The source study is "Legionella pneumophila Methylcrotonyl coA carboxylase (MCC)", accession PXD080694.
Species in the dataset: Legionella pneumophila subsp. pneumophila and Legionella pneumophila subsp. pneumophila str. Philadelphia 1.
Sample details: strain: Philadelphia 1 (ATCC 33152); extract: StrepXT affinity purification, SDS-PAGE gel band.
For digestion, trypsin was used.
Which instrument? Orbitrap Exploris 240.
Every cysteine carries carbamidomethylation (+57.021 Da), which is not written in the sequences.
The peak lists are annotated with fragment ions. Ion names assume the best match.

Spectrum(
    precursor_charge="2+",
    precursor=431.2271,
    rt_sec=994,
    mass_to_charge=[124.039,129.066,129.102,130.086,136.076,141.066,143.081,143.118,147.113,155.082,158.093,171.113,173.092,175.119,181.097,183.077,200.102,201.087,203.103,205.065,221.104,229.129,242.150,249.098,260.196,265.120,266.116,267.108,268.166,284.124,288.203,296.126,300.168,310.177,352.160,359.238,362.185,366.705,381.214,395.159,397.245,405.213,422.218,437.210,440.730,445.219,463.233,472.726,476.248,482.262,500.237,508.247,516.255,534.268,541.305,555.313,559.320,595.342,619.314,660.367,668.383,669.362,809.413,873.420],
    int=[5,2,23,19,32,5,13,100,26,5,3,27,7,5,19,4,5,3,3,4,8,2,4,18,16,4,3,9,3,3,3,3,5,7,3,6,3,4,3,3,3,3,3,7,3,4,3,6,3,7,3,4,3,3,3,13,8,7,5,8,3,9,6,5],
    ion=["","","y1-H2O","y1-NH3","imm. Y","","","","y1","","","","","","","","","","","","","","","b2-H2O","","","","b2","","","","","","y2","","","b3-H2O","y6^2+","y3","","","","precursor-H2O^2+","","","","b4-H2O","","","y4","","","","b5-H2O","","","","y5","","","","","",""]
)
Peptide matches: {"EHLTAYK": "99%"}
Error: +0.5 ppm
Intensity explained: 31%
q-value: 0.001
Protein match: Long-chain-fatty-acid--CoA ligase (fadD-1, Q5ZV86)
Protein positions: 520-526
Observed mass: 860.440 Da
Order taken from the database: none